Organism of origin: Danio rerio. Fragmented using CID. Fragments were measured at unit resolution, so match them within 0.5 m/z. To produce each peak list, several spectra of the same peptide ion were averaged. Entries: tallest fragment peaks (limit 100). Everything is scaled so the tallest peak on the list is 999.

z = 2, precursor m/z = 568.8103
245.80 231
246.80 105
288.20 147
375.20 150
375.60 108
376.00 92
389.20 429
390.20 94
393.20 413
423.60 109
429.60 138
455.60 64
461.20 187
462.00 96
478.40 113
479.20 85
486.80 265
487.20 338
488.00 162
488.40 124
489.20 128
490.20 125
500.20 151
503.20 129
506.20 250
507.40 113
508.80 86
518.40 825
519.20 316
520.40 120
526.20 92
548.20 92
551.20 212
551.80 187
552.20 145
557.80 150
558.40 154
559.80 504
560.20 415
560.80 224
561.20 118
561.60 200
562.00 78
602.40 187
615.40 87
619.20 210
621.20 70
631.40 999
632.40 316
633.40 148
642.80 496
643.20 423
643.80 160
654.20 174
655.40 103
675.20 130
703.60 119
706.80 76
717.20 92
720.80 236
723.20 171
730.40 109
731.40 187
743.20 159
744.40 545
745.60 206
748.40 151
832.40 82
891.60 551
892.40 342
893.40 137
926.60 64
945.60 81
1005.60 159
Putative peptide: MNFLLETLR (prob. 0.99)
Calculated monoisotopic mass: 1135.6060 Da
Share of listed intensity explained: 45%
Bond coverage: 7 of 8
Stretches of unproven order: L8-R9
Labelled peaks:
* 288.20 = y2
* 375.20 = b3-H2O
* 389.20 = y3
* 390.20 = y3 isotope
* 393.20 = b3
* 506.20 = b4
* 507.40 = b4 isotope
* 518.40 = y4
* 559.80 = precursor-H2O++
* 619.20 = b5
* 631.40 = y5
* 632.40 = y5 isotope
* 730.40 = b6-H2O
* 731.40 = b6-NH3
* 744.40 = y6
* 745.60 = y6 isotope
* 748.40 = b6
* 832.40 = b7-NH3
* 891.60 = y7
* 892.40 = y7 isotope
* 1005.60 = y8